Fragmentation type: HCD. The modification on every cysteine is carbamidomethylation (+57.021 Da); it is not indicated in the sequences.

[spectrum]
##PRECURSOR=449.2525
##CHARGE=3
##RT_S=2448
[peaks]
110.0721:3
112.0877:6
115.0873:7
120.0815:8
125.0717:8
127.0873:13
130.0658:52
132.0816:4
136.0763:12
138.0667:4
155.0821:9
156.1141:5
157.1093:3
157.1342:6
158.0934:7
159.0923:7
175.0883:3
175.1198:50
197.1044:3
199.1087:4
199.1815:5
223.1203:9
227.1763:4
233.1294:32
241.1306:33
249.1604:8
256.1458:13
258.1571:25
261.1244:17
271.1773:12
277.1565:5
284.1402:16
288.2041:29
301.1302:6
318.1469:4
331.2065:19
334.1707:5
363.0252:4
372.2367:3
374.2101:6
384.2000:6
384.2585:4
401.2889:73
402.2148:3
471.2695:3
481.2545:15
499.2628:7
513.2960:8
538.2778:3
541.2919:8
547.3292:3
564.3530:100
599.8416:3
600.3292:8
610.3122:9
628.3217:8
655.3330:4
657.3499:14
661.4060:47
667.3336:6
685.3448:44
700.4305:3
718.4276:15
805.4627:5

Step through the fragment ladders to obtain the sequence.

Converting the precursor at m/z 449.2525 (3+) to neutral mass gives 1344.736 Da.

Start at 19.018 (water plus a proton) and follow the y series from the C-terminus:
y1 175.1198: +156.1020 = R
y2 288.2041: +113.0843 = L/I
y3 401.2889: +113.0848 = L/I
y4 564.3530: +163.0641 = Y
y5 661.4060: +97.0530 = P
y6 718.4276: +57.0216 = G
y7 805.4627: +87.0351 = S
Taking the last y ion from MH+ leaves 540.28 = a gap (residues unknown)

b-ion series, N-terminus onward, starting at 1.007 (a proton):
b2 258.1571: +257.1498 = a gap that fits E + K, or R + T (order open)
b4 541.2919: +283.1348 = a gap that fits P + W (order open)
b5 628.3217: +87.0298 = S
b6 685.3448: +57.0231 = G

Reading, N- to C-terminus: [gap 257.1498][gap 283.1348]SGPYLLR (unresolved stretches are given as masses). L is written for L/I.

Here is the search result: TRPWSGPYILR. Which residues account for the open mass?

257.1498 Da is TR, whose residues add up to 257.149.
283.1348 Da is PW, whose residues add up to 283.132.
Its calculated mass is 1344.730 Da, and the precursor gives 1344.736.

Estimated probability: 99%
Ions assigned: 564.3530 y4 | 401.2889 y3 | 175.1198 y1 | 661.4060 y5 | 685.3448 b6 | 241.1306 b2-NH3 | 233.1294 internal PY-CO | 288.2041 y2 | 258.1571 b2 | 331.2065 y5++ | 261.1244 internal PY | 284.1402 internal PW | 718.4276 y6 | 657.3499 a6 | 127.0873 internal GP-CO | 256.1458 internal PW-CO | 271.1773 y2-NH3 | 136.0763 Y immonium | 155.0821 internal GP | 610.3122 b5-H2O | 541.2919 b4 | 628.3217 b5 | 513.2960 a4 | 600.3292 a5 | 249.1604 internal YI-CO | 158.0934 y1-NH3 | 159.0923 W immonium | 374.2101 internal PYI | 667.3336 b6-H2O | 112.0877 R-NH3 immonium | 805.4627 y7 | 277.1565 internal YI | 334.1707 b6-H2O++ | 199.1815 internal IL-CO | 318.1469 internal GPY | 227.1763 internal IL | 384.2585 y3-NH3 | 157.1093 y1-H2O | 547.3292 y4-NH3